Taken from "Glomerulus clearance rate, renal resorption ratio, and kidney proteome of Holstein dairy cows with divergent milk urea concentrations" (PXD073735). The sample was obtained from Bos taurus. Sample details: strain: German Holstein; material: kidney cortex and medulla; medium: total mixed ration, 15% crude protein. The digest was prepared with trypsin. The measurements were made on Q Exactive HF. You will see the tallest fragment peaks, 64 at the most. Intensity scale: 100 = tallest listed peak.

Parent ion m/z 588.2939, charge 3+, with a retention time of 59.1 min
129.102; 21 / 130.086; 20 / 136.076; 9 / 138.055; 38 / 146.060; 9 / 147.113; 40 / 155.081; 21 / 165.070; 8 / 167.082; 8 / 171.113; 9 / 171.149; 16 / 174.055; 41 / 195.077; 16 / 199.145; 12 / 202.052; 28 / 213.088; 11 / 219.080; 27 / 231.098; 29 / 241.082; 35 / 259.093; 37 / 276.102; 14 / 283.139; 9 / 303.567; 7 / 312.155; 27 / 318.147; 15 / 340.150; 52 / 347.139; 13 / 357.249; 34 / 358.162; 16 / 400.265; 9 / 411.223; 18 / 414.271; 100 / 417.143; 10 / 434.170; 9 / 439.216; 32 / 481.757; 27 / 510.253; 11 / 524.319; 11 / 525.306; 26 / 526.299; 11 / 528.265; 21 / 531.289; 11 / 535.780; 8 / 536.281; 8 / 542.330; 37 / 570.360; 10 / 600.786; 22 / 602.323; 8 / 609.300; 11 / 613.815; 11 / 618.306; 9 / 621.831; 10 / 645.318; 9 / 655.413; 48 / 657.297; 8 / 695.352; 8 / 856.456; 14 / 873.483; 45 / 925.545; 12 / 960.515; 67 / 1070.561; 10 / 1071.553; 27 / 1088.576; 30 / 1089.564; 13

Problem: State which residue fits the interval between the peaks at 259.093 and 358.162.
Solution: Gap of 99.069 observed, consistent with residue mass 99.068 for valine (V).

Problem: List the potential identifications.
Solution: EEVVAM(ox)QSW(diox)LQGPLK
Estimated confidence: 90%
Alternative assignments: none found

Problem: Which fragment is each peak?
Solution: 129.102 [y1-H2O]; 130.086 [y1-NH3]; 147.113 [y1]; 155.081 [int(GP)]; 171.113 [int(VA)]; 171.149 [int(VV-CO)]; 199.145 [int(VV)]; 219.080 [int(AM(ox))]; 231.098 [a2]; 241.082 [b2-H2O]; 259.093 [b2]; 276.102 [int(M(ox)Q)]; 283.139 [int(QGP)]; 318.147 [int(VAM(ox))]; 340.150 [b3-H2O]; 347.139 [int(AM(ox)Q)]; 357.249 [y3]; 358.162 [b3]; 414.271 [y4]; 434.170 [int(QSW(diox))]; 439.216 [b4-H2O]; 510.253 [b5-H2O]; 525.306 [y5-NH3]; 528.265 [b5]; 535.780 [y9-H2O^2+]; 536.281 [y9-NH3^2+]; 542.330 [y5]; 609.300 [y10-H2O^2+]; 618.306 [y10^2+]; 645.318 [y11-NH3^2+]; 655.413 [y6]; 657.297 [b6-H2O]; 856.456 [y7-NH3]; 873.483 [y7]; 960.515 [y8]; 1070.561 [y9-H2O]; 1071.553 [y9-NH3]; 1088.576 [y9]

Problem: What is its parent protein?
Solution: Glutathione S-transferase P (GSTP1, P28801), residues 31 to 45; it is shared, with other genes numbering 1.

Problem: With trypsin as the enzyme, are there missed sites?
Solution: No.